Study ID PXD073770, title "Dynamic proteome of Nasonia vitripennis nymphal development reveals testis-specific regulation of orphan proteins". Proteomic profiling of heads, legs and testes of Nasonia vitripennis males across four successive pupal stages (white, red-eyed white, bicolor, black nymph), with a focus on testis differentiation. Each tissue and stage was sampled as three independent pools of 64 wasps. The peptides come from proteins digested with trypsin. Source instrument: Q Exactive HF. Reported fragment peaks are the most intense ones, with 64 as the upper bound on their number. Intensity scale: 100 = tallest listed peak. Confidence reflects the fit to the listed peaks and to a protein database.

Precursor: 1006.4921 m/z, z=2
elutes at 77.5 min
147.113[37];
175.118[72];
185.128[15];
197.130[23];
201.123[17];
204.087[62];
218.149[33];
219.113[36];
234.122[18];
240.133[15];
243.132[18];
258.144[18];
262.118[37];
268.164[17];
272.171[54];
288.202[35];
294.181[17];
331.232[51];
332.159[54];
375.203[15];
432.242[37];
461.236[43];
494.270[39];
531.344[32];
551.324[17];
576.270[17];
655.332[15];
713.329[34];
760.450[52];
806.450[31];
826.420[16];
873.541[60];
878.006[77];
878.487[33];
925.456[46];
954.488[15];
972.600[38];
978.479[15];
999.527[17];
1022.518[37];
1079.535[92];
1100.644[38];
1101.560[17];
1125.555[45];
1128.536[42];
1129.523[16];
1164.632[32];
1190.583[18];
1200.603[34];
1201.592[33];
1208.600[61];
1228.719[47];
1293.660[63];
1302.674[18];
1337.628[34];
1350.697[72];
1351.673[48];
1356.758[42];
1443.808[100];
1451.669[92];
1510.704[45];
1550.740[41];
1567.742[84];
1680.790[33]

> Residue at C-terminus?
R, that is, arginine.

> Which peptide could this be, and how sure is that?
{"IAM(ox)IGC(cam)GPASLSC(cam)ATFLAR": 0.99}

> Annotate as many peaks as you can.
y15+ 1567.742 | y13+ 1350.697 | y1+ 175.118 | y12+ 1293.660 | b3+ 332.159 | y8+ 925.456 | y14+ 1510.704 | y10+ 1125.555 | y15-NH3+ 1550.740 | y16+ 1680.790 | b3-CH4SO+ 268.164 | b2+ 185.128
Another precursor seems to contribute: AFIEVNEEGSEAAAVTAFR, charge 2, m/z 1005.99; its peaks: b2+ 219.113 | b4+ 461.236 | y4+ 494.270 | y8+ 806.450 | y10+ 1022.518 | y13+ 1337.628 | y14+ 1451.669